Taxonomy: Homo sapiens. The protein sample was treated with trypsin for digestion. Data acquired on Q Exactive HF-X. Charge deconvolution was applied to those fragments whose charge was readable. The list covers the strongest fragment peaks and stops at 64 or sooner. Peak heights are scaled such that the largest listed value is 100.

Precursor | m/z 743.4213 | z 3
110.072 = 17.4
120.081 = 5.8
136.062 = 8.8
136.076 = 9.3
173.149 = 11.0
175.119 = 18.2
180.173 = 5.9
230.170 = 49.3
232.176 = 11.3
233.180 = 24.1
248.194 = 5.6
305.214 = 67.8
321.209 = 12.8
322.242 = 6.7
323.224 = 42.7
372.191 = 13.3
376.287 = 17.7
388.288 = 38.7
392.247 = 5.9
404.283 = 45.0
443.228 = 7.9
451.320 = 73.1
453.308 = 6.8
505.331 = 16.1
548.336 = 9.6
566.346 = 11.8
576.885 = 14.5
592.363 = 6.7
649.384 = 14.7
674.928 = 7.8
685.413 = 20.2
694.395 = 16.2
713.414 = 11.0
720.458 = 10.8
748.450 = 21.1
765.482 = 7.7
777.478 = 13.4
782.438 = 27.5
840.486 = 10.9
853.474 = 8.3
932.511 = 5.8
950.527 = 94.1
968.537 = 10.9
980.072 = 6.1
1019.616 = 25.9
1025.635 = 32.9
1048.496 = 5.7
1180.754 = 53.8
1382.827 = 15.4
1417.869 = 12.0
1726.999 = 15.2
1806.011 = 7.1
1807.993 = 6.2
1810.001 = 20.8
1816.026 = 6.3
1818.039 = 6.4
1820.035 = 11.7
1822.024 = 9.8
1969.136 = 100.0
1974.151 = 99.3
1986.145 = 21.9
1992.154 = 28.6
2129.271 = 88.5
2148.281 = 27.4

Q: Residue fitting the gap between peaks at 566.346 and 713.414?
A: A residue mass of 147.068, that of phenylalanine (F), matches the observed gap of 147.068.

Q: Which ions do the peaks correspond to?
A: 950.527 = y(6)-H3PO4, 451.320 = y(1), 305.214 = whole tag, 1180.754 = b(6), 404.283 = b(1), 782.438 = y(4)-H3PO4, 748.450 = b(5), 376.287 = a(1), 505.331 = b(2), 1382.827 = y(7)-H3PO4, 1726.999 = y(11)-H3PO4, 649.384 = b(4), 1417.869 = b(9)-H3PO4, 566.346 = y(2), 713.414 = y(3), 840.486 = b(11)-H3PO4^2, 720.458 = a(5), 548.336 = y(2)-H2O, 853.474 = y(5)-H3PO4, 674.928 = b(8)^2, 592.363 = b(3), 120.081 = imm. F, 1048.496 = y(6)

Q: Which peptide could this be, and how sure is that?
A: [+304.2071]-VTSGVK[+304.2071]PAS[+79.9663]FDK[+304.2071], high, 99%

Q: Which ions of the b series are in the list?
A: b1, b2, b3, b4, b5, b6 and b8.

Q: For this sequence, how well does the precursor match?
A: Calc. m/z 743.4218, error -0.7 ppm.

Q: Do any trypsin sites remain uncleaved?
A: There are none.

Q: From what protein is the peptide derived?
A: Serine/threonine-protein kinase WNK1 (WNK1, Q9H4A3), residues 435 to 446.